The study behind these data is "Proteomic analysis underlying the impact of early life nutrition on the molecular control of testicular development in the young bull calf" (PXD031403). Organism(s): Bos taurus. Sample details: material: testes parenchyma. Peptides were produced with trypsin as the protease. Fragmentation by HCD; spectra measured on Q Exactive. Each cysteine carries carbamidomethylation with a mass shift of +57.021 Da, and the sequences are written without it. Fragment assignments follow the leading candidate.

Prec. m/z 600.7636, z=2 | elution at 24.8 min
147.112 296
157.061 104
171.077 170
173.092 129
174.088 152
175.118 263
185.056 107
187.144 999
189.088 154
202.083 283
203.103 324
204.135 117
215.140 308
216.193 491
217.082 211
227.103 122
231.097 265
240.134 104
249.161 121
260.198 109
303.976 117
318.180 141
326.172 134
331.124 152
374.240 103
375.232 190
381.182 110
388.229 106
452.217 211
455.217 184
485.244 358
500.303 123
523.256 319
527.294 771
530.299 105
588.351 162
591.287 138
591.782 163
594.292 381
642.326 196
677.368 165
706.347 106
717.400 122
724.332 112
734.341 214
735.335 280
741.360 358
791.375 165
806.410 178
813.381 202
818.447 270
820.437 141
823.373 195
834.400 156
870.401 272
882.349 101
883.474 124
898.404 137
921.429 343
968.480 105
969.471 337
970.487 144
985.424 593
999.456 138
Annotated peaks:
mz,ion
147.112,y1 +K
381.182,y3 +M[+15.9949]S
452.217,y4 +A
523.256,y5 +A
594.292,y6 +A
741.360,y7 +F
870.401,y8 +E
999.456,y9 +E
202.083,b2 +NS
331.124,b3 +E
724.332,y7-17
806.410,y8-64
185.056,b2-17
174.088,a2
Candidates, best first:
* NSEEFAAAM[+15.9949]SK (confidence 0.99)
PTMs: oxidation on M9
Calculated mass: 1199.5129 Da
Explained intensity: 22%
Source protein: Apolipoprotein B (APOB, E1BNR0)
Protein positions: 115-125
Residues the ladder does not order: N1-S2, M9-S10